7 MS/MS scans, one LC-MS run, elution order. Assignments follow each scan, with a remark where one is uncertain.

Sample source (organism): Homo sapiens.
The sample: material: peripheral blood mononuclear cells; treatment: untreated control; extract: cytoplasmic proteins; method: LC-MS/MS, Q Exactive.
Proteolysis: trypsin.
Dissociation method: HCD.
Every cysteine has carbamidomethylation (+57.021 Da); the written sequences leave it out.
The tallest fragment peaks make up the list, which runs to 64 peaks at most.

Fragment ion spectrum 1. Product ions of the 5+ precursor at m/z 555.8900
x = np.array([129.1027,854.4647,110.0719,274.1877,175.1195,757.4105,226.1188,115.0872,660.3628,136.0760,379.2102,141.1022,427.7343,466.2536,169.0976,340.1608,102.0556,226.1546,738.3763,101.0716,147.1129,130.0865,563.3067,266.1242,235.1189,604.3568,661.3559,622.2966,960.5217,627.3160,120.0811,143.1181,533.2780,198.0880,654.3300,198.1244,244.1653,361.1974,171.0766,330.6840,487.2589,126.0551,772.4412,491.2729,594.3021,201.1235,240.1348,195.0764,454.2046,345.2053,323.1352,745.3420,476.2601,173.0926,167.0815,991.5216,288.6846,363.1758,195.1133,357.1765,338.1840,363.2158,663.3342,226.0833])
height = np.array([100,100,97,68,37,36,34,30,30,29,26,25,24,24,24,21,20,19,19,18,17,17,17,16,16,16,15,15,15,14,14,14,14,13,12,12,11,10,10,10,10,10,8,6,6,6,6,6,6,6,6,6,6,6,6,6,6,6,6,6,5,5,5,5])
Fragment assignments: 175.1195 -> y1 | 466.2536 -> y4 | 563.3067 -> y5 | 660.3628 -> y6 | 330.6840 -> y6(2+) | 757.4105 -> y7 | 379.2102 -> y7(2+) | 854.4647 -> y8 | 427.7343 -> y8(2+) | 991.5216 -> y9 | 654.3300 -> y12(2+) | 738.3763 -> y14(2+) | 226.1546 -> b2 | 363.2158 -> b3 | 491.2729 -> b4 | 604.3568 -> b5 | 772.4412 -> b7 | 960.5217 -> b9 | 345.2053 -> b3-18 | 141.1022 -> int. PA-28 | 169.0976 -> int. PA | 173.0926 -> int. AT | 195.1133 -> int. PP | 198.1244 -> int. PQ-28 | 226.1188 -> int. PQ | 235.1189 -> int. PH | 266.1242 -> int. HQ | 340.1608 -> int. PQN | 357.1765 -> int. PAST | 363.1758 -> int. PHQ | 454.2046 -> int. TSQH | 476.2601 -> int. PHQI | 622.2966 -> int. PATSQH | 101.0716 -> immonium Q | 110.0719 -> immonium H
Best candidate: KPHQIPASTPQNPATSQHPPPPPGHR selected as M+1
Estimated confidence: 75%
Close rivals: KPHQIPASTPQN[Deamidated]PATSQHPPPPPGHR (confidence 5%)
Organism: Homo sapiens | Precursor neutral mass: 2774.414 Da (M+1 peak)

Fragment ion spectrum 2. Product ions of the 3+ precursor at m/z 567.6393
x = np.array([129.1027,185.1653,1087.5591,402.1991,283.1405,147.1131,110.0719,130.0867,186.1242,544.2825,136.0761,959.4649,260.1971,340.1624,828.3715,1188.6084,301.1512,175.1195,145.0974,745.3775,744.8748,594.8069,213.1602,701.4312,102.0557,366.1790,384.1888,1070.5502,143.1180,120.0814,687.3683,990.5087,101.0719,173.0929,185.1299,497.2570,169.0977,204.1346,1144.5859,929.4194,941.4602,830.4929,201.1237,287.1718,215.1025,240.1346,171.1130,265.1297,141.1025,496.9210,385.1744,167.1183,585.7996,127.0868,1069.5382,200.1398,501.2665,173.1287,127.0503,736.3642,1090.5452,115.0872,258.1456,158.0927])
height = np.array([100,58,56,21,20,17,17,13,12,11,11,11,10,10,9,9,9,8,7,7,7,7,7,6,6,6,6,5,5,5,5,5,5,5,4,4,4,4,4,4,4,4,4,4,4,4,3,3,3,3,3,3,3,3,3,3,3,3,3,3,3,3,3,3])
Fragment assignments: 147.1131 -> y1 | 260.1971 -> y2 | 701.4312 -> y6 | 990.5087 -> y8 | 1087.5591 -> y9 | 544.2825 -> y9(2+) | 1188.6084 -> y10 | 594.8069 -> y10(2+) | 687.3683 -> y12(2+) | 744.8748 -> y13(2+) | 496.9210 -> y13(3+) | 213.1602 -> b2 | 129.1027 -> y1-18 | 130.0867 -> y1-17 | 1069.5382 -> y9-18 | 585.7996 -> y10-18(2+) | 736.3642 -> y13-17(2+) | 185.1653 -> a2 | 287.1718 -> int. GKT | 301.1512 -> int. N[Deamidated]GK | 402.1991 -> int. N[Deamidated]GKT | 102.0557 -> immonium E | 497.2570 -> y13(3+) M+1 | 745.3775 -> y13(2+) M+1
Best candidate: LVN[Deamidated]GKTPCEGRVELK
Estimated confidence: 99%
Organism: Homo sapiens | Precursor neutral mass: 1699.896 Da

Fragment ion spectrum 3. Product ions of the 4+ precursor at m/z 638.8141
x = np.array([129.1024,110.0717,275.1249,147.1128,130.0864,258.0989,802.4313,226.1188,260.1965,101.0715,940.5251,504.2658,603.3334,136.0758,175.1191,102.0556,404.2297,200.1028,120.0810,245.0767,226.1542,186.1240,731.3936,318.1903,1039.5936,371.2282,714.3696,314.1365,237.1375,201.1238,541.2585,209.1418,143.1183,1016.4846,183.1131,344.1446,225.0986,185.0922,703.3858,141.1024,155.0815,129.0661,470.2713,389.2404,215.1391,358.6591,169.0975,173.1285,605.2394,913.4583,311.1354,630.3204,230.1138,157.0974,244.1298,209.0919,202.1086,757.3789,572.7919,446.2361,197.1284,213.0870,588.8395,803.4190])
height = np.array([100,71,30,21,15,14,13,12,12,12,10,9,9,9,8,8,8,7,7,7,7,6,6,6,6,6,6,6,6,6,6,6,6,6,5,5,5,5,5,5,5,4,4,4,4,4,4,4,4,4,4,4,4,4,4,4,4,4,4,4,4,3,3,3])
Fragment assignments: 147.1128 -> y1 | 260.1965 -> y2 | 389.2404 -> y3 | 504.2658 -> y4 | 603.3334 -> y5 | 731.3936 -> y6 | 802.4313 -> y7 | 275.1249 -> b2 | 605.2394 -> b5 | 129.1024 -> y1-18 | 130.0864 -> y1-17 | 371.2282 -> y3-18 | 714.3696 -> y6-17 | 913.4583 -> y8-17 | 344.1446 -> b3-18 | 358.6591 -> b6-17(2+) | 1016.4846 -> b18-17(2+) | 101.0715 -> immonium Q | 102.0556 -> immonium E | 110.0717 -> immonium H
Best candidate: HHSENKGLDKVM[Oxidation]ETQAQVDELK
Estimated confidence: 90%
Organism: Homo sapiens | Precursor neutral mass: 2551.227 Da

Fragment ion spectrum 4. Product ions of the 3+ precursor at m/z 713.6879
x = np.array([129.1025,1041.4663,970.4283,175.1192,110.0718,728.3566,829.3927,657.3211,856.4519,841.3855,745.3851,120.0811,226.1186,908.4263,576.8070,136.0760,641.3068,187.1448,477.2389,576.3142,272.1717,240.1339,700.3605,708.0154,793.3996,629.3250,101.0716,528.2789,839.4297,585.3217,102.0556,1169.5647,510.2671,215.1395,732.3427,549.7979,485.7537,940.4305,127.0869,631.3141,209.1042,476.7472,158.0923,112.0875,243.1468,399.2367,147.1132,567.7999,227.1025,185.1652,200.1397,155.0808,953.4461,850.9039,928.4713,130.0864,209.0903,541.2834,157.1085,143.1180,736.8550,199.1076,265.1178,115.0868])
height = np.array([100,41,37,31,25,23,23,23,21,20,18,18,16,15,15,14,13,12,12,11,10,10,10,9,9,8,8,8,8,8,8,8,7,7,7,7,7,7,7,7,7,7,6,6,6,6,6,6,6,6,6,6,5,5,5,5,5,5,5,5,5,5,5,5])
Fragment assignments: 175.1192 -> y1 | 510.2671 -> y4 | 641.3068 -> y5 | 841.3855 -> y7 | 970.4283 -> y8 | 1041.4663 -> y9 | 1169.5647 -> y10 | 399.2367 -> b3 | 528.2789 -> b4 | 657.3211 -> b5 | 728.3566 -> b6 | 856.4519 -> b7 | 485.7537 -> b8(2+) | 549.7979 -> b9(2+) | 585.3217 -> b10(2+) | 157.1085 -> y1-18 | 158.0923 -> y1-17 | 127.0869 -> b2-17(2+) | 839.4297 -> b7-17 | 476.7472 -> b8-18(2+) | 477.2389 -> b8-17(2+) | 541.2834 -> b9-17(2+) | 576.3142 -> b10-18(2+) | 576.8070 -> b10-17(2+) | 629.3250 -> a5 | 700.3605 -> a6 | 708.0154 -> parent-17(3+) | 200.1397 -> int. AK | 243.1468 -> int. KN | 265.1178 -> int. TY | 102.0556 -> immonium E | 112.0875 -> immonium R-17 | 136.0760 -> immonium Y
Best candidate: RLEEEAKNKAEEAMATYR
Estimated confidence: 99%
Organism: Homo sapiens | Precursor neutral mass: 2138.042 Da

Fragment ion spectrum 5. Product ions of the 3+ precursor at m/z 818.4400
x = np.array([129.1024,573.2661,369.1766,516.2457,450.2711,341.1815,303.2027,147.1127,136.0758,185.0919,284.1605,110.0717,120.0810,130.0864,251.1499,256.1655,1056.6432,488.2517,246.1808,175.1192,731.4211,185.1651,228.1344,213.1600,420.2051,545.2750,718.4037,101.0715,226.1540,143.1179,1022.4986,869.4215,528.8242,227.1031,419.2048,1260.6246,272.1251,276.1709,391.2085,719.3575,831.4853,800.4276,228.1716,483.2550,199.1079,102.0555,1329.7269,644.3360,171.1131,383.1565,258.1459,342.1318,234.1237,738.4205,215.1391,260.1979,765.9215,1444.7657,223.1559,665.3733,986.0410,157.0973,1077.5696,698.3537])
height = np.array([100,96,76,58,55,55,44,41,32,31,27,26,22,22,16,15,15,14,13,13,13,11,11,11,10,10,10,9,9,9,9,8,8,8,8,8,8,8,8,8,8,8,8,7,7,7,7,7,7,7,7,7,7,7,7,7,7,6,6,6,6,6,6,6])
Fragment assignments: 147.1127 -> y1 | 260.1979 -> y2 | 718.4037 -> y6 | 831.4853 -> y7 | 1056.6432 -> y9 | 528.8242 -> y9(2+) | 1329.7269 -> y12 | 665.3733 -> y12(2+) | 1444.7657 -> y13 | 986.0410 -> y18(2+) | 185.0919 -> b2 | 284.1605 -> b3 | 483.2550 -> b5 | 129.1024 -> y1-18 | 130.0864 -> y1-17 | 157.0973 -> a2 | 256.1655 -> a3 | 101.0715 -> immonium Q | 102.0555 -> immonium E
Best candidate: [Acetyl]-AAVQAAEVKVDGSEPKLSKNELK
Estimated confidence: 90%
Organism: Homo sapiens | Precursor neutral mass: 2452.298 Da

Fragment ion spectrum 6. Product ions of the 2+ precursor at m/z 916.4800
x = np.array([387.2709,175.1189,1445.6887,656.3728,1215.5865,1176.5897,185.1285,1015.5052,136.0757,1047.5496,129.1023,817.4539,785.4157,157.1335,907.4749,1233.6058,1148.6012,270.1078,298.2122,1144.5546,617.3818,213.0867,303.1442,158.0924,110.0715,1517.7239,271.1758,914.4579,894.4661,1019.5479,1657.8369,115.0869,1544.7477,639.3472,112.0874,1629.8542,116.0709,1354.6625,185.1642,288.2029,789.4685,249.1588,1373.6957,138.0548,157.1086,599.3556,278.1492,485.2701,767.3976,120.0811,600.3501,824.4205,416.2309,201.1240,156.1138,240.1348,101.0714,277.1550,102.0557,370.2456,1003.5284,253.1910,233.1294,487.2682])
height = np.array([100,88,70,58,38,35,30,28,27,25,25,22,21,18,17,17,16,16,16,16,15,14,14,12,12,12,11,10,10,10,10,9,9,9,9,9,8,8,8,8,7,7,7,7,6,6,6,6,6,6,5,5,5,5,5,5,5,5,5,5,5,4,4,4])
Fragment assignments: 175.1189 -> y1 | 288.2029 -> y2 | 387.2709 -> y3 | 599.3556 -> y5 | 656.3728 -> y6 | 785.4157 -> y7 | 914.4579 -> y8 | 1015.5052 -> y9 | 1144.5546 -> y10 | 1215.5865 -> y11 | 824.4205 -> y14(2+) | 185.1285 -> b2 | 298.2122 -> b3 | 617.3818 -> b5 | 817.4539 -> b7 | 1047.5496 -> b9 | 1176.5897 -> b10 | 1233.6058 -> b11 | 1445.6887 -> b13 | 1544.7477 -> b14 | 1657.8369 -> b15 | 157.1086 -> y1-18 | 158.0924 -> y1-17 | 271.1758 -> y2-17 | 370.2456 -> y3-17 | 485.2701 -> y4-17 | 639.3472 -> y6-17 | 767.3976 -> y7-18 | 1354.6625 -> y12-17 | 1517.7239 -> y13-17 | 600.3501 -> b5-17 | 157.1335 -> a2 | 1019.5479 -> a9 | 1148.6012 -> a10 | 1629.8542 -> a15 | 907.4749 -> parent-18(2+) | 213.0867 -> int. PD | 249.1588 -> int. IY-28 | 270.1078 -> int. GPD | 277.1550 -> int. IY | 102.0557 -> immonium E | 112.0874 -> immonium R-17 | 136.0757 -> immonium Y
Best candidate: LAIYRAETEEGPDVLR
Estimated confidence: 99%
Organism: Homo sapiens | Precursor neutral mass: 1830.945 Da

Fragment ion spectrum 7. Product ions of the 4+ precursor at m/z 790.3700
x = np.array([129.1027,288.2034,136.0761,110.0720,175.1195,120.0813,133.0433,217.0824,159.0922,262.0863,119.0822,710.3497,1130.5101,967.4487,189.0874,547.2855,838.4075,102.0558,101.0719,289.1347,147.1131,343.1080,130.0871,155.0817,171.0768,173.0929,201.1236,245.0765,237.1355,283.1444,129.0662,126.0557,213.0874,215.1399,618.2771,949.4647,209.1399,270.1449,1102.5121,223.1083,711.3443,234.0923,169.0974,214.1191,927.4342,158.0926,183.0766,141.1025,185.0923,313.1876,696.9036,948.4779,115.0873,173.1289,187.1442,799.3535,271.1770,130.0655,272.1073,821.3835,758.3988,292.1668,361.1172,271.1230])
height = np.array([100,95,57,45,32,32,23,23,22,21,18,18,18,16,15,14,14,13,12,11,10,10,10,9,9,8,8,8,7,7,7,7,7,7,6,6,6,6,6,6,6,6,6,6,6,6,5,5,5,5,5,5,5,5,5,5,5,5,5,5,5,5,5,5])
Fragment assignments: 175.1195 -> y1 | 288.2034 -> y2 | 547.2855 -> y5 | 710.3497 -> y6 | 838.4075 -> y7 | 967.4487 -> y8 | 1130.5101 -> y9 | 711.3443 -> y11(2+) | 361.1172 -> b3 | 799.3535 -> b6 | 158.0926 -> y1-17 | 271.1770 -> y2-17 | 821.3835 -> y7-17 | 183.0766 -> b2-18 | 343.1080 -> b3-18 | 618.2771 -> b5-18 | 102.0558 -> a1 | 173.0929 -> a2 | 209.1399 -> int. HV-28 | 214.1191 -> int. VN | 237.1355 -> int. HV | 289.1347 -> int. CK | 292.1668 -> int. YK | 313.1876 -> int. VVN | 101.0719 -> immonium Q | 110.0720 -> immonium H | 120.0813 -> immonium F | 133.0433 -> immonium C(cam) | 136.0761 -> immonium Y | 159.0922 -> immonium W
Best candidate: EACKFYSSQWHVVNYKYEQYSGDIR selected as M+1
Estimated confidence: 90%
Organism: Homo sapiens | Precursor neutral mass: 3157.451 Da (M+1 peak)